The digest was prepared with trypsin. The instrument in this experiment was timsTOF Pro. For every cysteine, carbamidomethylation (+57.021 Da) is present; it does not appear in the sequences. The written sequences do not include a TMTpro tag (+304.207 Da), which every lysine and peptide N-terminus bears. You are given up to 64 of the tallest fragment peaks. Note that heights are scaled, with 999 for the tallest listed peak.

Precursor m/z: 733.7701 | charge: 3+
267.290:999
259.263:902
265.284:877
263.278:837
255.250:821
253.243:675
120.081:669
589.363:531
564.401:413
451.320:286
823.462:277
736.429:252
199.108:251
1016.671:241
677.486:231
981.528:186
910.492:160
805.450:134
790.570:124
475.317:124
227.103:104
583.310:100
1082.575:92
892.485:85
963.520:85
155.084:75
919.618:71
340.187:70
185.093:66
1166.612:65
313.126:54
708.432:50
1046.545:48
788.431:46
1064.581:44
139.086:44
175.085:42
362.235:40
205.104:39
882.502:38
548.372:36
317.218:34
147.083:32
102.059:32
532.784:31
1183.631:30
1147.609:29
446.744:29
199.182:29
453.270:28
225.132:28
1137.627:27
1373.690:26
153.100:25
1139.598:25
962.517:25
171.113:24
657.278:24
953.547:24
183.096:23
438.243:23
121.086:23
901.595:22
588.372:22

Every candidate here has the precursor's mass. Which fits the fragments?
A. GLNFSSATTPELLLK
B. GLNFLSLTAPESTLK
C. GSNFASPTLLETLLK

A fits best. Totals of matched b and y ions: 15 for A, 6 for B and 4 for C.

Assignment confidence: 99%
Ion assignments:
- 451.320: y1 +K
- 564.401: y2 +L
- 677.486: y3 +L
- 790.570: y4 +L
- 919.618: y5 +E
- 1016.671: y6 +P
- 362.235: b1 +G
- 475.317: b2 +L
- 589.363: b3 +N
- 736.429: b4 +F
- 823.462: b5 +S
- 910.492: b6 +S
- 981.528: b7 +A
- 1082.575: b8 +T
- 1183.631: b9 +T
- 901.595: y5-H2O
- 805.450: b5-H2O
- 892.485: b6-H2O
- 963.520: b7-H2O
- 1064.581: b8-H2O
- 1166.612: b9-NH3
- 708.432: a4
- 882.502: a6
- 340.187: internal PEL
- 453.270: internal PELL
- 120.081: imm F
- 121.086: imm F 13C